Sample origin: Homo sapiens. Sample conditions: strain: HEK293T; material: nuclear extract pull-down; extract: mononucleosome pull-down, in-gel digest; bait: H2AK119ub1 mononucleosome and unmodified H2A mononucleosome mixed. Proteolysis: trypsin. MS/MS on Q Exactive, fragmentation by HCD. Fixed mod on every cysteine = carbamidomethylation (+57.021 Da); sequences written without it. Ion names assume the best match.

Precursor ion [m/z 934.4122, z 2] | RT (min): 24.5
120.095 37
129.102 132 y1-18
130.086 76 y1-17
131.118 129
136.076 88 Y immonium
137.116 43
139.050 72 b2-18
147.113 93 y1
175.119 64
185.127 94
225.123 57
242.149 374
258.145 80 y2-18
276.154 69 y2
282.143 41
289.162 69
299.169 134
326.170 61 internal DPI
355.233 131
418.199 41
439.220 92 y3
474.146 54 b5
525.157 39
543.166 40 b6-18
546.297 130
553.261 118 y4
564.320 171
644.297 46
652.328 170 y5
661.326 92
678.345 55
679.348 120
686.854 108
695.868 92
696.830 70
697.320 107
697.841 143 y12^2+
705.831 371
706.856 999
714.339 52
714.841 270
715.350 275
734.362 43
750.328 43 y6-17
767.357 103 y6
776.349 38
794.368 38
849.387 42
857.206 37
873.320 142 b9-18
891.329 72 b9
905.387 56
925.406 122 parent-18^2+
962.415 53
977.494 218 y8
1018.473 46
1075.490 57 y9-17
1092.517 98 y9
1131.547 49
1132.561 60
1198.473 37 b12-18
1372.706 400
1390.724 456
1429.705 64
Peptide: (ac)-GGSDDSSKDPIDVNYEK (0.85); else anything else (0.15)
Modifications: acetylation on the N-terminus
Elemental formula: C77H118N20O34
Monoisotopic mass: 1866.8119 Da
Error: -1.1 ppm
Matched intensity: 28%
Cleavages seen: 9 of 16
Source protein: Poly [ADP-ribose] polymerase 1 (PARP1, P09874)
Species: Homo sapiens
Neutral mass: 1866.810 Da
Residues the ladder does not order: G1-D5, S6-K8, P10-I11